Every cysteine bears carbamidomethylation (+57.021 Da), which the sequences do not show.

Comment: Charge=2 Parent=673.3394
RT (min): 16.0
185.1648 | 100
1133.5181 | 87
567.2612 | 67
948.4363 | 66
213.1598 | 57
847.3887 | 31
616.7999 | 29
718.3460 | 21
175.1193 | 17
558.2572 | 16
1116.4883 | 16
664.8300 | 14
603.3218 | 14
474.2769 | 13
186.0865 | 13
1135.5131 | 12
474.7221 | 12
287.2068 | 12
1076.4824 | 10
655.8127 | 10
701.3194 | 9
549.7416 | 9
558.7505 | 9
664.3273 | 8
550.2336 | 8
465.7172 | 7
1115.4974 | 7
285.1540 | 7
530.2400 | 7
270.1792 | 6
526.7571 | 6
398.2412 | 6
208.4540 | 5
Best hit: LVGQTEDENGKR, 99%
Mods: none; Formula: C54H92N18O22; Theoretical neutral mass: 1344.6634 Da; Precursor mass error: +0.7 ppm; Share of listed intensity explained: 90%; Bonds covered: 9 of 11; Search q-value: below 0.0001; From protein: Probable glycine dehydrogenase (decarboxylating) subunit 1 (gcvPA, A0ABN3ZAU8); Order taken from the database: N9-K11
Marked peaks:
185.1648 | 100 = a2
1133.5181 | 87 = y10
567.2612 | 67 = y10++
948.4363 | 66 = y8
213.1598 | 57 = b2
847.3887 | 31 = y7
616.7999 | 29 = y11++
718.3460 | 21 = y6
175.1193 | 17 = y1
558.2572 | 16 = y10-H2O++
1116.4883 | 16 = y10-NH3
664.8300 | 14 = parent-NH3++
603.3218 | 14 = y5
474.2769 | 13 = y4
186.0865 | 13 = int. GQ
1135.5131 | 12 = unassigned
474.7221 | 12 = y8++
287.2068 | 12 = unassigned
1076.4824 | 10 = unassigned
655.8127 | 10 = unassigned
701.3194 | 9 = y6-NH3
549.7416 | 9 = unassigned
558.7505 | 9 = y10-NH3++
664.3273 | 8 = parent-H2O++
550.2336 | 8 = unassigned
465.7172 | 7 = y8-H2O++
1115.4974 | 7 = y10-H2O
285.1540 | 7 = int. VGQ
530.2400 | 7 = y9-NH3++
270.1792 | 6 = b3
526.7571 | 6 = unassigned
398.2412 | 6 = b4
208.4540 | 5 = unassigned

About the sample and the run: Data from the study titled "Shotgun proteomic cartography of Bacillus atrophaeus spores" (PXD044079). In terms of species, the sample is from Bacillus atrophaeus ATCC 9372. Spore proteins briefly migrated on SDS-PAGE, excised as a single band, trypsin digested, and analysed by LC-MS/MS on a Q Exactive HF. Experimental condition: strain: ATCC 9372; material: spores; extract: SDS-PAGE single band, trypsin digest. For digestion, trypsin was used. Spectrometer: Q Exactive HF.